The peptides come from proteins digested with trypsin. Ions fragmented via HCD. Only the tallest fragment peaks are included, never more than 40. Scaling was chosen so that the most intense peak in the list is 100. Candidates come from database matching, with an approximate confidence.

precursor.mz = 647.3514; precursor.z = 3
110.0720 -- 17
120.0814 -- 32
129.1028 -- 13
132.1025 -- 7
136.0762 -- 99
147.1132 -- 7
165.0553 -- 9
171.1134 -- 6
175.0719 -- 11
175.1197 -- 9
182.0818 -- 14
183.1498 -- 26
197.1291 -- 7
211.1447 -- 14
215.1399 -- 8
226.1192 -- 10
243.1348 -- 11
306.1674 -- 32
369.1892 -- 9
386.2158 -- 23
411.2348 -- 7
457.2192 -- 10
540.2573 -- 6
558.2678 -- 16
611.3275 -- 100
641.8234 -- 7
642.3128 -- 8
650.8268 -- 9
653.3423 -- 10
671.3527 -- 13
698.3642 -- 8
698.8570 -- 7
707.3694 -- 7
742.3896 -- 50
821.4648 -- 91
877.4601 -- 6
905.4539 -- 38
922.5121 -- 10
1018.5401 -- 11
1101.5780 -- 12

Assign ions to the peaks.
y1 +R (175.1197), y3 +PN (386.2158), y5 +PQ (611.3275), y5^2+ (306.1674), y7 +PL (821.4648), y7^2+ (411.2348), y8 +T (922.5121), b3 +[Carbamyl]-IYH (457.2192), b4 +T (558.2678), b5 +I (671.3527), b6 +A (742.3896), b7 +Y (905.4539), b8 +L (1018.5401), y3-NH3 (369.1892), b4-H2O (540.2573), b5-H2O (653.3423), b9-H2O (1101.5780), a1 (129.1028), a7 (877.4601), internal PL-CO (183.1498), internal TI-H2O (197.1291), internal PL (211.1447), internal TI (215.1399), internal PQ (226.1192), Imm-H (110.0720), Imm-Y (136.0762)

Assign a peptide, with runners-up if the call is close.
[Carbamyl]-IYHTIAYLTPLPQPNR
Probability correct: 0.99

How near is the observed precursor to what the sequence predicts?
theoretical_mz=647.3511; error=+0.4 ppm.

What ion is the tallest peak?
At m/z 611.3275 the ion is y5, which denotes the last 5 residues (PQPNR), charge 1+.

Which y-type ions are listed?
y1, y3, y5, y7 and y8.